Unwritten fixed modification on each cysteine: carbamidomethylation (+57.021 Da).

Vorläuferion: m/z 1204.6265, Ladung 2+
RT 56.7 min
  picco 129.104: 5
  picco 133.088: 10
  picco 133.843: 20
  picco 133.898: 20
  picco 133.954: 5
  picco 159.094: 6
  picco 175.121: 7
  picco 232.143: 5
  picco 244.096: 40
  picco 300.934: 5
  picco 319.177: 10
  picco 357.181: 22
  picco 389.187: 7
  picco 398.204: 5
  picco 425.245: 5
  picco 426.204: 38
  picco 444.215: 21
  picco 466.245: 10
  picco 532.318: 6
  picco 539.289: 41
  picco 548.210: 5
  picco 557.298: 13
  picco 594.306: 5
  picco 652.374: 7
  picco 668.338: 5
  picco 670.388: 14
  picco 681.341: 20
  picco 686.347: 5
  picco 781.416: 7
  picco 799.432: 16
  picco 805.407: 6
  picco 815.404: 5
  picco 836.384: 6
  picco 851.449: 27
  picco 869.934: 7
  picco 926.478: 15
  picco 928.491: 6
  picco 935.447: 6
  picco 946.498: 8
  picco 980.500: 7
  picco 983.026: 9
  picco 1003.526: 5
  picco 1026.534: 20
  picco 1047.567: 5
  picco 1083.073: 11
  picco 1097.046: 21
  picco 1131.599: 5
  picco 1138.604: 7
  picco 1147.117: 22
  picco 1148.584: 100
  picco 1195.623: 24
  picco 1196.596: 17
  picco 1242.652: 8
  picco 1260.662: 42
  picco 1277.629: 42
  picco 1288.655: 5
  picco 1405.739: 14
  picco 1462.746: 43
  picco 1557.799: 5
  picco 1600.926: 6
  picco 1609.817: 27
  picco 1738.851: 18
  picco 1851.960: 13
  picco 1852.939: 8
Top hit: DQISILEFGKEPAEGISQFSGR, probability 0.99
Theoretical neutral mass: 2407.2020 Da
Backbone bonds with an ion: 19 of 21
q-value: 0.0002
Species: Carnobacterium maltaromaticum
Precursor neutral mass: 2407.238 Da
Annotated peaks: 1148.584 y11 | 1462.746 y14 | 1260.662 b11 | 1277.629 y12 | 539.289 b5-H2O | 244.096 b2 | 426.204 b4-H2O | 851.449 y8 | 1609.817 y15 | 1195.623 parent-H2O^2 | 357.181 b3 | 1147.117 y21^2 | 444.215 b4 | 1026.534 y19^2 | 681.341 y6 | 1738.851 y16 | 799.432 b7 | 926.478 y17^2 | 1405.739 y13 | 670.388 b6 | 1851.960 y17 | 557.298 b5 | 1083.073 y20^2 | 466.245 y4 | 319.177 y3 | 983.026 y18^2 | 1242.652 b11-H2O | 946.498 b8 | 1138.604 y21-NH3^2 | 781.416 b7-H2O | 175.121 y1 | 980.500 y9 | 652.374 b6-H2O | 869.934 y16^2 | 928.491 b8-H2O | 805.407 y15^2 | 232.143 y2 | 1557.799 b14 | 1003.526 b9 | 594.306 y5

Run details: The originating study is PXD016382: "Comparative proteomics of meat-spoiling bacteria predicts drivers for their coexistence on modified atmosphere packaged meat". The enzyme used for digestion was trypsin. Acquired on Q Exactive HF-X with HCD.